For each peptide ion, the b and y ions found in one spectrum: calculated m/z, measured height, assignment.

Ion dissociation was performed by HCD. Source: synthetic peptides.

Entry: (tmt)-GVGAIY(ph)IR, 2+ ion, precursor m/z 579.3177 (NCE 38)
[
175.119 / 1.000 y1
287.192 / 0.340 b1
288.203 / 0.120 y2
386.260 / 0.280 b2
436.225 / 0.030 y7^2
443.282 / 0.220 b3
514.319 / 0.770 b4
531.233 / 0.090 y3
627.403 / 0.830 b5
644.317 / 0.070 y4
715.354 / 0.090 y5
772.375 / 0.320 y6
870.432 / 0.430 b6
871.444 / 0.330 y7
]

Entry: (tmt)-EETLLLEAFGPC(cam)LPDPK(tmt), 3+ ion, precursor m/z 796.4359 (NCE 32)
[
237.168 / 0.010 y2^2
343.208 / 0.040 y4^2
359.213 / 0.010 b1
376.276 / 0.060 y1
399.750 / 0.030 y5^2
473.328 / 1.000 y2
488.255 / 0.010 b2
528.292 / 0.120 y7^2
556.802 / 0.030 y8^2
588.355 / 0.040 y3
589.303 / 0.030 b3
685.408 / 0.690 y4
702.387 / 0.160 b4
798.492 / 0.060 y5
815.471 / 0.340 b5
928.555 / 0.170 b6
958.523 / 0.020 y6
1055.576 / 0.110 y7
1057.598 / 0.230 b7
1112.597 / 0.090 y8
1128.635 / 0.270 b8
1259.666 / 0.020 y9
1275.703 / 0.160 b9
1332.725 / 0.160 b10
]

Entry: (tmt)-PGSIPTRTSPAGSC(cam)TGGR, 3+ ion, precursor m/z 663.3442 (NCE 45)
[
175.119 / 0.840 y1
232.140 / 0.070 y2
289.162 / 0.110 y3
384.244 / 0.140 b2
390.210 / 0.110 y4
471.276 / 1.000 b3
550.240 / 0.050 y5
563.825 / 0.080 b9^2
584.361 / 0.750 b4
612.351 / 0.080 b10^2
637.272 / 0.090 y6
676.380 / 0.120 b12^2
694.294 / 0.320 y7
702.836 / 0.100 y14^2
719.896 / 0.050 b13^2
765.331 / 0.280 y8
782.461 / 0.090 b6
862.384 / 0.670 y9
907.457 / 0.120 b17^2
949.416 / 0.290 y10
1050.463 / 0.280 y11
]

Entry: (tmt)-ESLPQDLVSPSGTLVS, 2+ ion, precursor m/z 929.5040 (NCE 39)
[
205.118 / 0.020 y2
359.213 / 0.130 b1
446.245 / 0.330 b2
559.329 / 1.000 b3
656.382 / 0.030 b4
660.356 / 0.060 y7
747.388 / 0.020 y8
784.440 / 0.090 b5
899.467 / 0.840 b6
1012.551 / 0.400 b7
1111.620 / 0.340 b8
1198.652 / 0.190 b9
]

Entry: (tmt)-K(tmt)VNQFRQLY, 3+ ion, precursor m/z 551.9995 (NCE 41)
[
182.081 / 0.297 y1
294.218 / 0.363 b1^2
295.165 / 0.066 y2
343.752 / 0.187 b2^2
400.773 / 0.561 b3^2
464.803 / 1.000 b4^2
538.337 / 0.670 b5^2
579.325 / 0.121 y4
616.387 / 0.539 b6^2
726.393 / 0.209 y5
800.539 / 0.099 b3
854.452 / 0.198 y6
928.598 / 0.055 b4
968.495 / 0.275 y7
1067.563 / 0.363 y8
1075.666 / 0.088 b5
]

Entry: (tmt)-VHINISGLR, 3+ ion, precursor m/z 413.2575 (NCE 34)
[
175.119 / 0.130 y1
233.652 / 0.260 b2^2
288.203 / 0.010 y2
290.194 / 0.080 b3^2
329.239 / 0.390 b1
345.224 / 0.110 y3
347.216 / 0.440 b4^2
403.758 / 0.020 b5^2
432.257 / 0.450 y4
455.267 / 0.010 y8^2
466.298 / 1.000 b2
475.785 / 0.010 b7^2
545.341 / 0.220 y5
579.382 / 0.050 b3
659.383 / 0.340 y6
693.424 / 0.040 b4
772.468 / 0.030 y7
]

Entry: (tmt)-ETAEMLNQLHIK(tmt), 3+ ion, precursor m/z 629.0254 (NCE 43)
[
313.713 / 0.200 y3^2
359.213 / 0.080 b1
376.276 / 0.940 y1
460.260 / 0.150 b2
489.360 / 0.830 y2
531.298 / 0.210 b3
626.419 / 0.490 y3
660.340 / 1.000 b4
698.858 / 0.030 b10^2
739.503 / 0.110 y4
791.381 / 0.830 b5
904.465 / 0.250 b6
981.604 / 0.030 y6
1018.508 / 0.210 b7
1146.566 / 0.090 b8
1259.650 / 0.050 b9
]

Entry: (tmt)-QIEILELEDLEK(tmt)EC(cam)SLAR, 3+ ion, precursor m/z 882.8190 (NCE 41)
[
175.119 / 0.460 y1
246.156 / 0.090 y2
358.229 / 1.000 b1
359.240 / 0.140 y3
446.272 / 0.090 y4
471.313 / 0.380 b2
546.805 / 0.110 y7^2
600.355 / 0.950 b3
606.303 / 0.230 y5
611.327 / 0.020 y8^2
667.869 / 0.340 y9^2
713.440 / 0.630 b4
725.382 / 0.050 y10^2
735.345 / 0.100 y6
789.903 / 0.020 y11^2
826.524 / 0.270 b5
846.445 / 0.050 y12^2
910.967 / 0.030 y13^2
955.566 / 0.270 b6
956.556 / 0.110 b12^2
967.509 / 0.030 y14^2
1024.051 / 0.020 y15^2
1068.650 / 0.040 b7
1092.603 / 0.080 y7
1145.114 / 0.020 y17^2
1197.693 / 0.040 b8
1221.646 / 0.040 y8
1236.669 / 0.020 b17^2
1312.720 / 0.060 b9
1334.730 / 0.070 y9
1449.757 / 0.020 y10
1691.884 / 0.020 y12
]

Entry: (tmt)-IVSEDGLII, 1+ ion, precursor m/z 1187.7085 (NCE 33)
[
343.254 / 0.620 b1
442.323 / 0.550 b2
529.355 / 0.210 b3
658.397 / 0.280 b4
773.424 / 0.840 b5
830.446 / 0.630 b6
943.530 / 1.000 b7
1056.614 / 0.460 b8
]

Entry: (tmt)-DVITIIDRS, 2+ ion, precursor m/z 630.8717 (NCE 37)
[
262.151 / 1.000 y2
345.197 / 0.580 b1
377.178 / 0.090 y3
444.266 / 0.500 b2
557.350 / 0.560 b3
578.350 / 0.240 b8^2
603.346 / 0.190 y5
658.397 / 0.800 b4
704.394 / 0.230 y6
771.481 / 0.580 b5
817.478 / 0.280 y7
884.565 / 0.170 b6
916.546 / 0.490 y8
999.592 / 0.540 b7
]

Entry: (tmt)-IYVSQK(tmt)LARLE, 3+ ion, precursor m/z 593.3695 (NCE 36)
[
148.060 / 0.175 y1
261.145 / 0.316 y2
343.254 / 0.825 b1
417.246 / 0.105 y3
479.816 / 0.123 y6^2
488.283 / 0.140 y4
506.318 / 0.684 b2
543.845 / 0.105 y7^2
587.361 / 0.632 y8^2
589.371 / 1.000 b6^2
601.367 / 0.123 y5
605.386 / 0.281 b3
636.896 / 0.228 y9^2
645.913 / 0.421 b7^2
681.431 / 0.386 b8^2
692.418 / 0.070 b4
718.427 / 0.790 y10^2
820.477 / 0.035 b5
1173.715 / 0.018 y8
]

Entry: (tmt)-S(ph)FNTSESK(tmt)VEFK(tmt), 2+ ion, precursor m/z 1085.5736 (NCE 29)
[
376.276 / 0.810 y1
397.169 / 0.470 b1
523.344 / 0.850 y2
598.376 / 0.180 y6^2
652.387 / 0.700 y3
706.414 / 0.140 y8^2
751.455 / 0.460 y4
813.959 / 0.140 y10^2
887.493 / 1.000 y11^2
975.402 / 0.150 b6
1108.713 / 0.260 y5
1195.745 / 0.670 y6
1411.820 / 0.270 y8
1773.979 / 0.250 y11
]

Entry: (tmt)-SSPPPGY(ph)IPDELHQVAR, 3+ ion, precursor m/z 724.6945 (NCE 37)
[
175.119 / 0.120 y1
237.145 / 0.350 y4^2
246.156 / 0.080 y2
305.675 / 0.100 y5^2
317.202 / 0.080 b1
345.224 / 0.090 y3
362.217 / 0.020 y6^2
404.234 / 0.650 b2
426.738 / 0.040 y7^2
473.283 / 0.220 y4
501.287 / 0.140 b3
532.778 / 0.390 y9^2
589.320 / 0.010 y10^2
598.340 / 0.060 b4
610.342 / 0.290 y5
723.426 / 0.150 y6
752.414 / 0.460 b6
787.872 / 0.010 y13^2
836.398 / 0.030 y14^2
852.469 / 0.260 y7
967.496 / 0.210 y8
995.444 / 0.270 b7
1064.548 / 1.000 y9
1108.528 / 0.080 b8
1177.632 / 0.040 y10
1320.607 / 0.010 b10
1477.683 / 0.020 y12
1574.736 / 0.030 y13
]

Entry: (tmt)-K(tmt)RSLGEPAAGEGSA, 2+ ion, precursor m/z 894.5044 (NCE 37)
[
177.087 / 0.104 y2
234.108 / 0.094 y3
420.173 / 0.042 y5
491.210 / 0.062 y6
587.428 / 0.094 b1
613.885 / 0.302 b7^2
649.403 / 0.500 b8^2
659.299 / 0.302 y8
684.922 / 0.396 b9^2
713.433 / 0.427 b10^2
777.954 / 1.000 b11^2
806.465 / 0.479 b12^2
849.981 / 0.240 b13^2
943.645 / 0.062 b4
1000.667 / 0.062 b5
1129.709 / 0.333 b6
1297.799 / 0.062 b8
1368.836 / 0.073 b9
]